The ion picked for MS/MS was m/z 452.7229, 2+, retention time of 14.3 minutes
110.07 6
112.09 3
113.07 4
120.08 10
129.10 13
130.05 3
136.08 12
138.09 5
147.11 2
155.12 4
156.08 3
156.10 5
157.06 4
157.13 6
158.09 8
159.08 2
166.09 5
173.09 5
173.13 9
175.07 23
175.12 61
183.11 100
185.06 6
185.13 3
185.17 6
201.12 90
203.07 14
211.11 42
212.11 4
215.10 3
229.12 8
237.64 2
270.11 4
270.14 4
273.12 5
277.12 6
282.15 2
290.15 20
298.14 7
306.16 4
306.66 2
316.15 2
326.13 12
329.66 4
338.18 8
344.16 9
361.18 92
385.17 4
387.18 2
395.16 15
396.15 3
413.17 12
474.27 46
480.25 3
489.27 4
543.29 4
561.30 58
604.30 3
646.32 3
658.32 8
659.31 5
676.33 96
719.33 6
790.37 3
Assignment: EVDSLADR
Confidence: 0.99
Modified residues: none
Formula: C36H61N11O16
Mass error: +1.6 ppm
Intensity explained: 69%
Bond coverage: 6 of 7
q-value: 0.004
Measured neutral mass: 903.431 Da
Order taken from the database: E1-V2
Identified fragments: 676.33 -> y6, 361.18 -> y3, 201.12 -> a2, 175.12 -> y1, 561.30 -> y5, 474.27 -> y4, 211.11 -> b2-H2O, 175.07 -> int(DS-CO), 290.15 -> y2, 203.07 -> int(DS), 413.17 -> b4-H2O, 326.13 -> b3-H2O, 344.16 -> y3-NH3, 658.32 -> y6-H2O, 229.12 -> b2, 158.09 -> y1-NH3, 185.06 -> int(DS-H2O), 157.13 -> int(LA-CO), 273.12 -> y2-NH3, 329.66 -> y6-H2O(2+), 543.29 -> y5-H2O, 112.09 -> immonium R-NH3, 215.10 -> int(VD), 185.13 -> int(LA), 316.15 -> a3, 387.18 -> int(DSLA), 237.64 -> y4(2+)

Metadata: Protease used: trypsin. Recorded with HCD fragmentation (instrument: Q Exactive).